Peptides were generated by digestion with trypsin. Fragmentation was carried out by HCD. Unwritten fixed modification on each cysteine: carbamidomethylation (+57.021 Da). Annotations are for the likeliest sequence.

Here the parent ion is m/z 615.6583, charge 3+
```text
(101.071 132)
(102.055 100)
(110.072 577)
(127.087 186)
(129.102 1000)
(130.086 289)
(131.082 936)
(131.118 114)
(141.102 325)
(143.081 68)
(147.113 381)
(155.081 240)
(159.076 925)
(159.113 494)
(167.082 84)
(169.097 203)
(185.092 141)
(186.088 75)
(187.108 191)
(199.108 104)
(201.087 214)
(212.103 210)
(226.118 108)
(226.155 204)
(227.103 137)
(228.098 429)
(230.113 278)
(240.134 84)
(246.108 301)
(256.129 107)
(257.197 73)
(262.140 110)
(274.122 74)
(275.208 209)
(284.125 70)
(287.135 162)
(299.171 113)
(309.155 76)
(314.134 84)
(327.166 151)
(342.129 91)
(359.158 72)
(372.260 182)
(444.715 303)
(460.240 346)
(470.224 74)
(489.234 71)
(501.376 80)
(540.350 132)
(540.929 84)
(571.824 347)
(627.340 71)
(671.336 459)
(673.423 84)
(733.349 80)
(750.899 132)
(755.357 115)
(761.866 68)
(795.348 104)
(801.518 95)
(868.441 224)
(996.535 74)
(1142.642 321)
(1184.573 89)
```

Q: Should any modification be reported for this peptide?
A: Nope.

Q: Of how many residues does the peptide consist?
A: Number of residues: 18.

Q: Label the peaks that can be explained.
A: 147.113: y1 | 275.208: y2 | 501.376: y4 | 673.423: y6 | 801.518: y7 | 1142.642: y10 | 571.824: y10 2+ | 750.899: y14 2+ | 159.076: b2 | 246.108: b3 | 129.102: y1-H2O | 130.086: y1-NH3 | 257.197: y2-H2O | 627.340: y11-H2O 2+ | 228.098: b3-H2O | 327.166: b4-H2O | 131.082: a2 | 212.103: internal SAA-H2O | 230.113: internal SAA | 342.129: internal PED | 359.158: internal SAAE | 470.224: internal PEDK | 102.055: immonium E

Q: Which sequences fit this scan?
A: SASVSAAEPEDKGDIIKK - 0.99